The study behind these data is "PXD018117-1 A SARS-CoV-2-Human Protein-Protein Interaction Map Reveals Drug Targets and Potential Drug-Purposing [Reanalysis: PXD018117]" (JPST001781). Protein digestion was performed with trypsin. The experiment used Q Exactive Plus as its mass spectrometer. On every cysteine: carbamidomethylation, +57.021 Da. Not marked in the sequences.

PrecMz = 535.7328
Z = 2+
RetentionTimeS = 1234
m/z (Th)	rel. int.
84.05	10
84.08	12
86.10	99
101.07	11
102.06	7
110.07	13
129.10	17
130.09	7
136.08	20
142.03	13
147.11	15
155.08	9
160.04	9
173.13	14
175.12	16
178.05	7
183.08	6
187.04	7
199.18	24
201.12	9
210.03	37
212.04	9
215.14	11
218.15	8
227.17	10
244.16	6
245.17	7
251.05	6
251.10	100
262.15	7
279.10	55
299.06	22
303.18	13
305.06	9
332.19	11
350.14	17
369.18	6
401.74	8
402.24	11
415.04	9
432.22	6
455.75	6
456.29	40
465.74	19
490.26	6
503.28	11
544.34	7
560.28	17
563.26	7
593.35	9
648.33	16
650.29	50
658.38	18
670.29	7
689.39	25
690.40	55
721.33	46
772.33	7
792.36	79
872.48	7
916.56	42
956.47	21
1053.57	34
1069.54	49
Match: DYAASMEQR - 99%
Mods: none; Matched intensity: 34%; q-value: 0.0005; Stretches of unproven order: D1-Y2
Peak assignments: 175.12 y1 +R, 303.18 y2 +Q, 432.22 y3 +E, 563.26 y4 +M, 650.29 y5 +S, 721.33 y6 +A, 792.36 y7 +A, 279.10 b2 +DY, 350.14 b3 +A, 251.10 a2, 84.05 imm(E-H2O), 101.07 imm(Q), 102.06 imm(E), 136.08 imm(Y)